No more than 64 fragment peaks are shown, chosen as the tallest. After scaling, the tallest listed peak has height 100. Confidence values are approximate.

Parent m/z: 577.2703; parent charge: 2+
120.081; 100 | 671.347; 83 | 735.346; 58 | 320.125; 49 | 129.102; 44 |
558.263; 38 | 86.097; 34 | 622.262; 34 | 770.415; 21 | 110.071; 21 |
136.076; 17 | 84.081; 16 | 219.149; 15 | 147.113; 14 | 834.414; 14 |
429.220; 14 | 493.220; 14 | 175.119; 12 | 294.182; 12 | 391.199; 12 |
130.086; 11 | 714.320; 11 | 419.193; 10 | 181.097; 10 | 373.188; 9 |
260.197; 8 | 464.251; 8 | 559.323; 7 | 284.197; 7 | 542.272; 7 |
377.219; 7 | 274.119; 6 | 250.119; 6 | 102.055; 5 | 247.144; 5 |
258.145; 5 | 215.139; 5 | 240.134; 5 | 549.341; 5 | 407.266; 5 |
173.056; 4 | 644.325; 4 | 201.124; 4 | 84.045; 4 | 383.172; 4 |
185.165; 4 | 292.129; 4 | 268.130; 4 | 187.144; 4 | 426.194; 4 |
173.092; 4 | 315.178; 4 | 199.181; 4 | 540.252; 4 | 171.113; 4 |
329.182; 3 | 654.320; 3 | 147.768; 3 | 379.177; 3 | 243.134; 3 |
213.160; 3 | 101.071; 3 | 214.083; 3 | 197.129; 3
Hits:
#1 GDFVIENGM(ox)R | confident, 99%
PTMs: oxidation on M9 | Theoretical neutral mass: 1152.5234 Da | Precursor error: +2.3 ppm | Cleavages seen: 7 of 9 | Measured neutral mass: 1152.526 Da
Matched peaks: 84.05 (immonium E-H2O) | 86.10 (immonium L/I) | 102.06 (immonium E) | 120.08 (immonium F) | 173.06 (b(2)) | 175.12 (y(1)) | 185.17 (int(VI-CO)) | 213.16 (int(VI)) | 215.14 (int(IE-CO)) | 219.15 (int(FV-CO)) | 243.13 (int(IE)) | 247.14 (int(FV)) | 292.13 (a(3)) | 315.18 (y(3)-CH4SO) | 320.13 (b(3)) | 379.18 (y(3)) | 391.20 (a(4)) | 419.19 (b(4)) | 429.22 (y(4)-CH4SO) | 493.22 (y(4)) | 558.26 (y(5)-CH4SO) | 622.26 (y(5)) | 671.35 (y(6)-CH4SO) | 735.35 (y(6)) | 770.42 (y(7)-CH4SO) | 834.41 (y(7))

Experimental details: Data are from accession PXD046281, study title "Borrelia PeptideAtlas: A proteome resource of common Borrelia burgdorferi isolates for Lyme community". Sampled organism(s): Borreliella burgdorferi. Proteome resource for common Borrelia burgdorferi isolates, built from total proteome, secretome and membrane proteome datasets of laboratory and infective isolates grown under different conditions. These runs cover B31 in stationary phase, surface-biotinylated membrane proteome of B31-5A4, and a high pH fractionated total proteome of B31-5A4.